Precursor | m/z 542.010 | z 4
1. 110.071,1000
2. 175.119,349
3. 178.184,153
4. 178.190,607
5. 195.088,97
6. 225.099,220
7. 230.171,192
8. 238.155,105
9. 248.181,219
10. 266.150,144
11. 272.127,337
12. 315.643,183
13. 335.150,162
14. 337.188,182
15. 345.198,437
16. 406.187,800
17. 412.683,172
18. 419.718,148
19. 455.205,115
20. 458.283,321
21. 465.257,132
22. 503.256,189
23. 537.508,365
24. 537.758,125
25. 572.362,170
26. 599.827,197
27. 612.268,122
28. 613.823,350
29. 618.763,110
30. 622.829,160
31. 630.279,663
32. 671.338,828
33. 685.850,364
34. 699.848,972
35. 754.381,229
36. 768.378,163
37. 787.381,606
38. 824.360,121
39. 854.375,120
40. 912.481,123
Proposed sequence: (+229.16)-DLPW(+31.99)RPAEDGHSHAC(+57.02)R
Estimated probability: 85%
Theoretical neutral mass: 2164.0071 Da
Matched intensity: 70%
Backbone bonds with an ion: 11 of 15
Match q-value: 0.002
Protein: Laminin subunit beta-2 (LAMB2, P55268)
Taxon: Homo sapiens
Precursor neutral mass: 2164.011 Da
Peaks accounted for:
* 110.071 = immonium H
* 175.119 = y1
* 195.088 = internal-GH
* 225.099 = internal-HS
* 230.171 = intact tag
* 272.127 = y4²⁺
* 315.643 = y5²⁺
* 335.150 = y2
* 345.198 = b1
* 406.187 = y3
* 412.683 = y7²⁺
* 458.283 = b2
* 465.257 = b5²⁺
* 537.508 = parent-H2O⁴⁺
* 537.758 = parent-NH3⁴⁺
* 612.268 = y5-H2O
* 613.823 = b8²⁺
* 618.763 = y11²⁺
* 630.279 = y5
* 671.338 = b9²⁺
* 699.848 = b10²⁺
* 768.378 = b11²⁺
* 824.360 = y7
* 854.375 = y14²⁺
* 912.481 = b5-NH3

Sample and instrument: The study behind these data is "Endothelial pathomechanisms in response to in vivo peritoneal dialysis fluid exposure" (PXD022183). Organism(s): Homo sapiens. Cleaved with trypsin. How were the spectra acquired? On Q Exactive, using HCD.